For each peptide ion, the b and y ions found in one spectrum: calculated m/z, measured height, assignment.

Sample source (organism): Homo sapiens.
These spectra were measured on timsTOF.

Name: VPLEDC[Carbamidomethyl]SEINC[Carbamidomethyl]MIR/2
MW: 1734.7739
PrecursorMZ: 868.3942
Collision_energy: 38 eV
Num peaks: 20
310.2125 56 b3
419.2435 56 y3
439.2551 60 b4
554.2820 61 b5
579.2742 55 y4
693.3171 100 y5
714.3127 52 b6
801.3447 31 b7
806.4011 42 y6
930.3873 35 b8
935.4437 31 y7
1022.4758 36 y8
1043.4714 58 b9
1157.5143 56 b10
1182.5065 31 y9
1297.5333 19 y10
1317.5449 31 b11
1426.5759 39 y11
1448.5854 18 b12
1636.7128 39 y13

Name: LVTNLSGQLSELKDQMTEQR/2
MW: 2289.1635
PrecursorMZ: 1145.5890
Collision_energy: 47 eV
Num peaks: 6
541.3344 99 b5
792.3669 68 y6
907.3938 100 y7
926.5306 66 b9
1383.7842 57 b13
1498.8112 89 b14

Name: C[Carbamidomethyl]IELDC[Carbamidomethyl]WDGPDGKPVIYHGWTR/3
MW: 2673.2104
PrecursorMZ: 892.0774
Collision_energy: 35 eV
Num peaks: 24
274.1220 58 b2
276.1666 33 y2
403.1646 39 b3
516.2487 22 b4
519.2674 22 y4
564.8011 100 y9^2+
631.2756 21 b5
656.3263 24 y5
657.3593 44 y11^2+
791.9099 28 y14^2+
819.3896 14 y6
849.4233 34 y15^2+
977.3856 17 b7
1022.4783 67 y17^2+
1031.5421 30 y8
1078.4824 30 b18^2+
1079.9918 47 y18^2+
1092.4125 19 b8
1128.5948 18 y9
1136.5338 23 y19^2+
1149.4340 15 b9
1201.0552 36 y20^2+
1250.5566 30 b21^2+
1418.5352 34 b12

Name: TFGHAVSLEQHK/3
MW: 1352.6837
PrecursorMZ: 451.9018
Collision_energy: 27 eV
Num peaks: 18
284.1717 82 y2
371.1981 38 y6^2+
412.2303 18 y3
443.2037 64 b4
514.2408 88 b5
524.7803 33 y9^2+
535.7669 63 b10^2+
541.2729 25 y4
553.2911 39 y10^2+
613.3093 21 b6
626.8253 100 y11^2+
654.3569 72 y5
700.3413 17 b7
741.3890 65 y6
813.4254 11 b8
840.4574 64 y7
911.4945 90 y8
942.4680 24 b9

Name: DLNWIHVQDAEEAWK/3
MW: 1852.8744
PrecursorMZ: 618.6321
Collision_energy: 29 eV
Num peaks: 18
343.1612 69 b3
390.1954 69 b6^2+
404.2292 47 y3
424.6929 58 y7^2+
488.7222 41 y8^2+
529.2405 57 b4
533.2719 30 y4
606.7858 77 y10^2+
662.3144 38 y5
663.3279 100 y11^2+
733.3515 35 y6
756.3675 60 y12^2+
779.3835 48 b6
813.3890 70 y13^2+
848.3785 48 y7
976.4371 34 y8
1075.5055 29 y9
1325.6484 49 y11

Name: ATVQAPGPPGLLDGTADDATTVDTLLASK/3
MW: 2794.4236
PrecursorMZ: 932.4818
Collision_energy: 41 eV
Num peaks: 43
305.1819 16 y3
400.2191 18 b4
418.2660 18 y4
471.2562 100 b5
524.7979 19 y10^2+
531.3501 10 y5
560.3164 19 y11^2+
568.3090 11 b6
625.3304 10 b7
632.3978 13 y6
675.3434 12 y13^2+
710.8619 22 y14^2+
722.3832 11 b8
747.4247 30 y7
761.3857 14 y15^2+
789.8965 17 y16^2+
819.4359 7 b9
846.4931 24 y8
847.4100 12 y17^2+
876.4574 12 b10
903.9520 21 y18^2+
947.5408 9 y9
960.4940 13 y19^2+
989.0048 16 y20^2+
989.5414 6 b11
1037.5311 12 y21^2+
1048.5885 7 y10
1086.0575 11 y22^2+
1102.6255 10 b12
1114.5682 15 y23^2+
1119.6256 17 y11
1163.0946 35 y24^2+
1198.6132 8 y25^2+
1217.6525 7 b13
1234.6525 9 y12
1262.6425 10 y26^2+
1274.6740 8 b14
1349.6794 12 y13
1375.7216 10 b15
1420.7166 11 y14
1578.7858 5 y16
1676.8126 9 b18
1693.8126 9 y17

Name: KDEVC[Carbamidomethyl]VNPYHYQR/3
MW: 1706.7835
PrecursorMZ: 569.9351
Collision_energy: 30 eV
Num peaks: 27
244.1292 28 b2
302.1535 41 y4^2+
303.1775 18 y2
316.6391 46 b5^2+
373.1718 24 b3
423.1947 41 b7^2+
432.2116 26 y6^2+
466.2408 34 y3
471.7211 33 b8^2+
472.2402 8 b4
489.2330 31 y7^2+
538.7672 26 y8^2+
603.2997 100 y4
618.7826 33 y9^2+
621.7822 46 b10^2+
632.2708 27 b5
668.3168 24 y10^2+
731.3392 17 b6
732.8381 19 y11^2+
766.3631 31 y5
790.3516 38 y12^2+
845.3822 38 b7
863.4159 18 y6
977.4588 56 y7
1076.5272 13 y8
1105.4983 12 b9
1236.5579 15 y9

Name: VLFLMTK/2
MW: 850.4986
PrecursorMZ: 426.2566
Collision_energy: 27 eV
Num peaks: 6
248.1605 97 y2
379.2010 59 y3
473.3122 46 b4
492.2850 88 y4
639.3535 68 y5
752.4375 100 y6

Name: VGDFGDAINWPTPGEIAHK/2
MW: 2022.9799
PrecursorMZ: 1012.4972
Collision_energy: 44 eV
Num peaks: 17
468.2929 29 y4
591.2409 29 b6
597.3355 95 y5
654.3569 39 y6
662.2780 36 b7
751.4097 100 y7
775.3621 55 b8
852.4574 72 y8
889.4050 36 b9
949.5101 90 y9
1075.4844 63 b10
1135.5895 40 y10
1172.5371 32 b11
1249.6324 57 y11
1273.5848 34 b12
1362.7164 50 y12
1556.7017 35 b15

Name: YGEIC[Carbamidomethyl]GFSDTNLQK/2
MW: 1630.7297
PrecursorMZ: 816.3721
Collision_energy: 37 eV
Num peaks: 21
221.0921 50 b2
275.1714 47 y2
350.1347 100 b3
388.2554 49 y3
463.2187 54 b4
502.2984 43 y4
603.3461 36 y5
623.2494 40 b5
680.2708 30 b6
718.3730 62 y6
805.4050 42 y7
827.3392 48 b7
914.3713 40 b8
952.4734 40 y8
1009.4949 25 y9
1029.3982 25 b9
1169.5255 16 y10
1244.4888 21 b11
1282.6096 34 y11
1357.5729 43 b12
1411.6522 20 y12

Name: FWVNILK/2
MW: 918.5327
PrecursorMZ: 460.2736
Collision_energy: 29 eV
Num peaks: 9
260.1969 39 y2
334.1550 40 b2
373.2809 36 y3
487.3239 42 y4
547.2664 36 b4
586.3923 100 y5
660.3504 29 b5
772.4716 55 y6
773.4344 30 b6

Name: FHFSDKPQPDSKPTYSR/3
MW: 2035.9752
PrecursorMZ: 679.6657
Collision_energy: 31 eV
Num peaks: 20
285.1346 28 b2
432.2030 27 b3
494.2378 41 b8^2+
525.7643 100 y9^2+
526.2620 37 y4
623.3148 15 y5
634.2620 14 b5
638.3200 54 y11^2+
702.3675 30 y12^2+
707.8411 28 b12^2+
751.4097 17 y6
759.8810 27 y13^2+
803.3970 33 y14^2+
806.8914 33 b14^2+
838.4418 26 y7
876.9312 35 y15^2+
945.4607 24 y16^2+
953.4687 23 y8
987.4683 14 b8
1050.5215 12 y9